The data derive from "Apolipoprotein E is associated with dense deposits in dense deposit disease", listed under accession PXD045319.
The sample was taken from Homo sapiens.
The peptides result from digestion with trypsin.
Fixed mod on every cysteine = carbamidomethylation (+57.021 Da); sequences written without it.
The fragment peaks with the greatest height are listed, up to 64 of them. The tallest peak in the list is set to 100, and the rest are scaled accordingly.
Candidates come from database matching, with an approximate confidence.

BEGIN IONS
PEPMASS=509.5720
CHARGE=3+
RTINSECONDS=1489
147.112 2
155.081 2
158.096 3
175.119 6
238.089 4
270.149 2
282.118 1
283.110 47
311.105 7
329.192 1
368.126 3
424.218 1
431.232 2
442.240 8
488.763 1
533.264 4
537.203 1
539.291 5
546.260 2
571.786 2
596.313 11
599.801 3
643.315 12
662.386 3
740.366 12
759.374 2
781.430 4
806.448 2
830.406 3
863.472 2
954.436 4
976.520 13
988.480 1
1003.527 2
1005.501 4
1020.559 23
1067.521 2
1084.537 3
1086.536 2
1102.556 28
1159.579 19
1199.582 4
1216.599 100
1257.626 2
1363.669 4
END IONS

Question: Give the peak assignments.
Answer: y(1) 175.119, y(5) 533.264, y(8)++ 424.218, y(10) 1005.501, y(11) 1102.556, y(12) 1159.579, y(13) 1216.599, y(14) 1363.669, b(2) 311.105, b(3) 368.126, y(7)-NH3 759.374, y(8)-NH3 830.406, y(10)-NH3 988.480, y(11)-H2O 1084.537, y(12)-NH3++ 571.786, y(13)-NH3 1199.582, y(13)-H2O++ 599.801, a(2) 283.110, GP internal 155.081

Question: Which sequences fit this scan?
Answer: M(+31.99)FGGPGTASRPSSSR - 85%

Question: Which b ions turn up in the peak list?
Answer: b2 and b3.

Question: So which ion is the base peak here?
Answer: m/z 1216.599 is assigned as y(13), that is, the last 13 residues (GGPGTASRPSSSR), charge 1+.

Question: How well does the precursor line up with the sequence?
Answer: Theoretical m/z = 509.5721, thus error = -0.1 ppm.

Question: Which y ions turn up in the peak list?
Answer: y1, y5, y8, y10, y11, y12, y13 and y14.